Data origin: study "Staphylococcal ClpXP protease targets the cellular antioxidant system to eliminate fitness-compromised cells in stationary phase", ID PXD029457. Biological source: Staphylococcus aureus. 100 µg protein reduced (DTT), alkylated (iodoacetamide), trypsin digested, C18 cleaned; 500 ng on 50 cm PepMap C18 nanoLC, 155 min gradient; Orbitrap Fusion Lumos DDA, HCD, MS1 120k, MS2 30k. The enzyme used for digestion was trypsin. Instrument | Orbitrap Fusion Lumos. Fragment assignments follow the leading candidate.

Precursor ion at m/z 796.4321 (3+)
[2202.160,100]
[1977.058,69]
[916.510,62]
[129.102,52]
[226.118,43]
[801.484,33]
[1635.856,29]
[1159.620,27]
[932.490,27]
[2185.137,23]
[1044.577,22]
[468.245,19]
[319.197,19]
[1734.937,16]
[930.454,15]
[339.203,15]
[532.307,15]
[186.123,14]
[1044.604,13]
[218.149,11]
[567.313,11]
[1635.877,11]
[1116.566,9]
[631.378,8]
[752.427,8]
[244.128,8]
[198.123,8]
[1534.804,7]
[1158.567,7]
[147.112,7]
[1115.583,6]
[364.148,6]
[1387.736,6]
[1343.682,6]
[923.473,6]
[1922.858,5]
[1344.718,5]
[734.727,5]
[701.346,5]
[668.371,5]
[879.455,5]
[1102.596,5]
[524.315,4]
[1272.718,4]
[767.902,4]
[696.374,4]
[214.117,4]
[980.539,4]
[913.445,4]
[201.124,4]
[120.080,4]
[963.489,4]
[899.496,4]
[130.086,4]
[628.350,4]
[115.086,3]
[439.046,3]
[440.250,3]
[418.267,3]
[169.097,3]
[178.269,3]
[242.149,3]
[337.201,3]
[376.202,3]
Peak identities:
- 147.112: y(1)
- 218.149: y(2)
- 319.197: y(3)
- 418.267: y(4)
- 532.307: y(5)
- 631.378: y(6)
- 801.484: y(8)
- 916.510: y(9)
- 1044.604: y(10)
- 1159.620: y(11)
- 1272.718: y(12)
- 1387.736: y(13)
- 1534.804: y(14)
- 767.902: y(14) 2+
- 1635.856: y(15)
- 1734.937: y(16)
- 932.490: y(17) 2+
- 1977.058: y(18)
- 2202.160: y(20)
- 734.727: y(20) 3+
- 186.123: b(2)
- 524.315: b(5)
- 752.427: b(7)
- 1115.583: b(10)
- 1343.682: b(12)
- 129.102: y(1)-H2O
- 130.086: y(1)-NH3
- 201.124: y(2)-NH3
- 899.496: y(9)-NH3
- 628.350: y(12)-NH3 2+
- 923.473: y(17)-H2O 2+
- 2185.137: y(20)-NH3
- 169.097: b(2)-NH3
- 198.123: int(PQ-CO)
- 214.117: int(VN)
- 226.118: int(PQ)
- 242.149: int(QI)
- 244.128: int(DK)
- 339.203: int(PQI)
- 364.148: int(TFD)
- 468.245: int(PQIE)
- 567.313: int(PQIEV)
- 120.080: immonium F
Best match: GKPQIEVTFDIDKN(+0.98)GIVNVTAK
Est. probability: 99%
Other contenders: none
Modifications: deamidation on N14
Elemental formula: C106H175N27O35
Precursor error: +0.0 ppm
Bond coverage: 18 of 21
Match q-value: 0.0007
Taxon: Staphylococcus aureus
Neutral mass: 2386.274 Da
Order not shown by the fragments: G1-K2, P3-Q4, G15-I16